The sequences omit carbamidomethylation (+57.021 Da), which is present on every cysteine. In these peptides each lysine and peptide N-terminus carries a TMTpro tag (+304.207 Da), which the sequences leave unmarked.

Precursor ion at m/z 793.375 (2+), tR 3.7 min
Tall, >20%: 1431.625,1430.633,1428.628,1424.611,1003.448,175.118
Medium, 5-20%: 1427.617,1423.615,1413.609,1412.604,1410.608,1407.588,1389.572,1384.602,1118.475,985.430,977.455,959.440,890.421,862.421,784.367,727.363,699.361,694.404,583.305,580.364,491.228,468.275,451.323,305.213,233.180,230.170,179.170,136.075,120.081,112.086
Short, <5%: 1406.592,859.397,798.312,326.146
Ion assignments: 175.118 is y1, 859.397 is y7, 1003.448 is y9, 1118.475 is y10, 468.275 is b1, 583.305 is b2, 727.363 is b4, 890.421 is b5, 977.455 is b6, 491.228 is y4-NH3, 985.430 is y9-H2O, 959.440 is b6-H2O, 699.361 is a4, 862.421 is a5, 784.367 is prec-H2O++, 112.086 is immonium R-NH3, 120.081 is immonium F, 136.075 is immonium Y, 305.213 is cleaved tag
Peptide matches:
1) YDGSYSTFGER (confidence 99%)
Molecular formula: C64[13C]7H101N15[15N]2O24
Calculated mass: 1584.7381 Da
Intensity explained: 53%
Cleavages seen: 6 of 10
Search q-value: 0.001
Protein match: Alpha-2-macroglobulin (A2M, P01023)
Position in protein: 1021-1031
Termini: one end was not made by the enzyme

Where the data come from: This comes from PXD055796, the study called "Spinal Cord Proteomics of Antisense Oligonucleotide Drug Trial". Sample species: Homo sapiens. For digestion, trypsin was used. Instrument: Orbitrap Astral; fragmentation: HCD.